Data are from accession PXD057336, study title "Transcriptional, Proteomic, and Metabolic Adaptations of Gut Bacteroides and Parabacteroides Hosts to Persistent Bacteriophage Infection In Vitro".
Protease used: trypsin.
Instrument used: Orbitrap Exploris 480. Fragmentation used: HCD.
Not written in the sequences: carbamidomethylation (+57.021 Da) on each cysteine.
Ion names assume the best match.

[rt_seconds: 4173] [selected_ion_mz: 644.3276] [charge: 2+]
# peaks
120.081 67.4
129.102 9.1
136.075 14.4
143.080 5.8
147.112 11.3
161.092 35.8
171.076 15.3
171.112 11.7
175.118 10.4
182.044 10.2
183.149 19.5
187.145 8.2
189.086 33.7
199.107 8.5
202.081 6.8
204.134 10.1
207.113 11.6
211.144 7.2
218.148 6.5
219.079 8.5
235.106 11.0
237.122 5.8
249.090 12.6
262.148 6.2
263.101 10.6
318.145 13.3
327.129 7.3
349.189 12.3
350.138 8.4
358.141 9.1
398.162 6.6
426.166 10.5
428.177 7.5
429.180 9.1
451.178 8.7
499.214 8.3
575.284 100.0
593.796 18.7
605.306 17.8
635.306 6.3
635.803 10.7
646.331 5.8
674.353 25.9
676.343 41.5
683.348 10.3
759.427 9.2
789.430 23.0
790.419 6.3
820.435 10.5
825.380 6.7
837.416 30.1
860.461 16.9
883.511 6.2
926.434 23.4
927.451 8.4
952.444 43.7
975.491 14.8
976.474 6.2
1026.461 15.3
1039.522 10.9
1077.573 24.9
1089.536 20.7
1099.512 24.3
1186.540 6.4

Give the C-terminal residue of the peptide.
Arginine, written R.

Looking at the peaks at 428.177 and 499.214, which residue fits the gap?
The spacing of 71.037 matches alanine (A), whose residue mass is 71.037.

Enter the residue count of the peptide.
Number of residues: 12.

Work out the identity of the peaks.
175.118 is y1, 605.306 is y5, 676.343 is y6, 789.430 is y7, 860.461 is y8, 975.491 is y9, 1089.536 is y10, 593.796 is y11++, 199.107 is b2, 428.177 is b4, 499.214 is b5, 171.112 is a2, 635.803 is p-NH3++, 327.129 is int PND

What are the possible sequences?
TPNDAIAGLMER
Probability correct: 90%
Further peaks fit a co-eluting peptide: TSFDYVPEMAK, charge 2, m/z 644.30; its peaks: 147.112 is y1, 189.086 is b2, 218.148 is y2, 349.189 is y3, 451.178 is b4, 575.284 is y5, 674.353 is y6, 837.416 is y7, 952.444 is y8, 1099.512 is y9, 1186.540 is y10